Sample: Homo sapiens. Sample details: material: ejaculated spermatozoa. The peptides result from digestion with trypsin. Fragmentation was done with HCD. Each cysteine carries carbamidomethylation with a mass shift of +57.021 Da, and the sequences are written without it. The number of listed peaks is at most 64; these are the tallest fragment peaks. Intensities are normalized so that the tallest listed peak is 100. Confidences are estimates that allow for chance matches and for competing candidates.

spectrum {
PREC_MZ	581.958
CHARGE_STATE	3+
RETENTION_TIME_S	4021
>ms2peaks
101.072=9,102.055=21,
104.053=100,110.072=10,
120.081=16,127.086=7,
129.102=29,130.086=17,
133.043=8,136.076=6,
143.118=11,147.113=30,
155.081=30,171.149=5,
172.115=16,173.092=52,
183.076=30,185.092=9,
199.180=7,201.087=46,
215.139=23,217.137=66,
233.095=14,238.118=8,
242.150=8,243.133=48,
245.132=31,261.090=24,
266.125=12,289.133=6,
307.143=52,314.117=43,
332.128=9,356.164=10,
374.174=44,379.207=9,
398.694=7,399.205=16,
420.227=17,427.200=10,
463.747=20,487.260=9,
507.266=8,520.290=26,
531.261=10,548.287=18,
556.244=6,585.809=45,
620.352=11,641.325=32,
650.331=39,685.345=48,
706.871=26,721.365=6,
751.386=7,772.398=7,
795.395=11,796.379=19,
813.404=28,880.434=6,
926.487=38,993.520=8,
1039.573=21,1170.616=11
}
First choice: EAMLEMLLQHQICK
Confidence: very strong
Mods: only the fixed ones | Elemental formula: C74H126N20O22S3 | Calculated mass: 1742.8518 Da | Explained intensity: 87% | Bond coverage: 12 of 13 | Protein's organism: Homo sapiens | Measured neutral mass: 1742.852 Da
Peak annotations:
147.113 y1
307.143 y2
420.227 y3
548.287 y4
685.345 y5
813.404 y6
926.487 y7
463.747 y7^2
1039.573 y8
520.290 y8^2
1170.616 y9
585.809 y9^2
650.331 y10^2
706.871 y11^2
772.398 y12^2
201.087 b2
332.128 b3
129.102 y1-H2O
130.086 y1-NH3
289.133 y2-H2O
531.261 y4-NH3
796.379 y6-NH3
398.694 y6-NH3^2
641.325 y10-H2O^2
183.076 b2-H2O
314.117 b3-H2O
427.200 b4-H2O
556.244 b5-H2O
102.055 a1
173.092 a2
215.139 int(LE-CO)
217.137 int(ML-CO)
233.095 int(EM-CO)
242.150 int(LQ)
243.133 int(LE)
245.132 int(ML)
261.090 int(EM)
266.125 int(QH)
356.164 int(MLE-H2O)
374.174 int(MLE)
379.207 int(LQH)
487.260 int(LEML)
507.266 int(LQHQ)
101.072 immonium Q
104.053 immonium M
110.072 immonium H
133.043 immonium C(cam)